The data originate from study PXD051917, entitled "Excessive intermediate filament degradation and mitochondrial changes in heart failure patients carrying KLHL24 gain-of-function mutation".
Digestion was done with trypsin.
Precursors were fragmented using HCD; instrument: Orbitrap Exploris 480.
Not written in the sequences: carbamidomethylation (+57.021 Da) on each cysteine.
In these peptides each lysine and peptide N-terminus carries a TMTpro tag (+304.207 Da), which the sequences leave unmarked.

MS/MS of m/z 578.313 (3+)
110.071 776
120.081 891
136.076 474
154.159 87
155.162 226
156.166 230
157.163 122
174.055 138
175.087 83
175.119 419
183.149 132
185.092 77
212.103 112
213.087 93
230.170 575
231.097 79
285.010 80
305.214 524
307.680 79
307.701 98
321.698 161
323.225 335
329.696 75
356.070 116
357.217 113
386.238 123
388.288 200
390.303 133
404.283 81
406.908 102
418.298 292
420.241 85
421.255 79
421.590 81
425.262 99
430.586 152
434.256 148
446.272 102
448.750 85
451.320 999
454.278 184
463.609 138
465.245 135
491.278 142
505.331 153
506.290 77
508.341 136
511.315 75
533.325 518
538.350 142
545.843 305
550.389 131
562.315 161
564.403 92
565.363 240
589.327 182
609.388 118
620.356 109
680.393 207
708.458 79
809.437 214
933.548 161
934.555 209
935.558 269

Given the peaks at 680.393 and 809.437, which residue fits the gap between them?
The peaks are 129.044 apart, matching glutamate (E) with residue mass 129.043.

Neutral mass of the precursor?
With 1.00728 as the proton mass, (m/z − 1.00728) × 3 = 1731.917 Da.

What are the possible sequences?
1. LDFEETENK (0.98)

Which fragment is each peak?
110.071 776 none
120.081 891 imm F
136.076 474 none
154.159 87 none
155.162 226 none
156.166 230 none
157.163 122 none
174.055 138 none
175.087 83 none
175.119 419 none
183.149 132 none
185.092 77 none
212.103 112 none
213.087 93 none
230.170 575 none
231.097 79 none
285.010 80 none
305.214 524 tag ion
307.680 79 none
307.701 98 none
321.698 161 none
323.225 335 none
329.696 75 none
356.070 116 none
357.217 113 none
386.238 123 none
388.288 200 none
390.303 133 a1
404.283 81 none
406.908 102 none
418.298 292 b1
420.241 85 none
421.255 79 none
421.590 81 none
425.262 99 none
430.586 152 none
434.256 148 none
446.272 102 none
448.750 85 none
451.320 999 y1
454.278 184 none
463.609 138 none
465.245 135 none
491.278 142 none
505.331 153 a2
506.290 77 none
508.341 136 none
511.315 75 none
533.325 518 b2
538.350 142 none
545.843 305 none
550.389 131 none
562.315 161 none
564.403 92 none
565.363 240 y2
589.327 182 none
609.388 118 none
620.356 109 none
680.393 207 b3
708.458 79 none
809.437 214 b4
933.548 161 none
934.555 209 none
935.558 269 none

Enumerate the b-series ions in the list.
b1, b2, b3 and b4.

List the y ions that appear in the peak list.
y1 and y2.